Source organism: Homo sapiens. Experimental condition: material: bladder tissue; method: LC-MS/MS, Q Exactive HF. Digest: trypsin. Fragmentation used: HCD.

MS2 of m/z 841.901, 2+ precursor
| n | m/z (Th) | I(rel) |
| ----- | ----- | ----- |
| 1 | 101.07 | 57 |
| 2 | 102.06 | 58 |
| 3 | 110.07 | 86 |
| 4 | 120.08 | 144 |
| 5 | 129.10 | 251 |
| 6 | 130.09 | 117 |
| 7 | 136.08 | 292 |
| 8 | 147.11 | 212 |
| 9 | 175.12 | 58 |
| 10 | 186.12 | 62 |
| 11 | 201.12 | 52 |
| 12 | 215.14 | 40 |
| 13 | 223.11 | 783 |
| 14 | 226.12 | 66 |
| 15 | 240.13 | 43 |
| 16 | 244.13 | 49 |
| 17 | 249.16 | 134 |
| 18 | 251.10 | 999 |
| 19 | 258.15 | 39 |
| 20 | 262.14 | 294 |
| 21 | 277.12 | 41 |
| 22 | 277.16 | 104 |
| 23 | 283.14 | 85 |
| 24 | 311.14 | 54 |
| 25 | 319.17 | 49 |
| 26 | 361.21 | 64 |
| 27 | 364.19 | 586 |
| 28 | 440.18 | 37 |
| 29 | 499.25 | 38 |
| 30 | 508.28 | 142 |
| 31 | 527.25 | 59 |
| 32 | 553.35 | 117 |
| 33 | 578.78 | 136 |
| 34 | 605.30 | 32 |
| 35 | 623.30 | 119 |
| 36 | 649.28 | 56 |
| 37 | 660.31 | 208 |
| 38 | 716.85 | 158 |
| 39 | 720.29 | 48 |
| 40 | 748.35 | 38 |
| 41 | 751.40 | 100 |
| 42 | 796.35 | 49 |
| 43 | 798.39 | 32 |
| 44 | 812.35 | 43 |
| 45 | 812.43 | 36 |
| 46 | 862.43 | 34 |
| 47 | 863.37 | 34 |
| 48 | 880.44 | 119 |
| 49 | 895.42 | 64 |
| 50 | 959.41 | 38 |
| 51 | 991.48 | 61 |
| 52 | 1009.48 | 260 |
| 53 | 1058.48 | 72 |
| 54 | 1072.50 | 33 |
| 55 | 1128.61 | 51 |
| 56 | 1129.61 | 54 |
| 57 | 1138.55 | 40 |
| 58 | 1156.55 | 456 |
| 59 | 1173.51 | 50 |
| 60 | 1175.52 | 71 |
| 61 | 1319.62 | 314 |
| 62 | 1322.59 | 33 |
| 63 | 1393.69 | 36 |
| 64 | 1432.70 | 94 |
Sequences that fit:
  SYLYFEEKDFVDK - 99%
Formula: C80H111N15O25; Calculated monoisotopic mass: 1681.7876 Da; Explained intensity: 84%; Backbone bonds with an ion: 12 of 12; Source protein: Set1/Ash2 histone methyltransferase complex subunit ASH2 (ASH2L, Q9UBL3); Taxon: Homo sapiens; Residues the ladder does not order: none
Identified fragments: 102.06 imm. E | 120.08 imm. F | 129.10 y(1)-H2O | 130.09 y(1)-NH3 | 136.08 imm. Y | 147.11 y(1) | 223.11 a(2) | 240.13 EK-H2O internal | 244.13 y(2)-H2O | 249.16 YL-CO internal | 251.10 b(2) | 258.15 EK internal | 262.14 y(2) | 277.12 FE internal | 277.16 YL internal | 283.14 YF-CO internal | 311.14 YF internal | 361.21 y(3) | 364.19 b(3) | 440.18 YFE internal | 499.25 a(4) | 508.28 y(4) | 527.25 b(4) | 578.78 y(9)²⁺ | 605.30 y(5)-H2O | 623.30 y(5) | 660.31 y(10)²⁺ | 716.85 y(11)²⁺ | 751.40 y(6) | 798.39 y(12)²⁺ | 862.43 y(7)-H2O | 880.44 y(7) | 991.48 y(8)-H2O | 1009.48 y(8) | 1138.55 y(9)-H2O | 1156.55 y(9) | 1175.52 b(9) | 1319.62 y(10) | 1322.59 b(10) | 1432.70 y(11)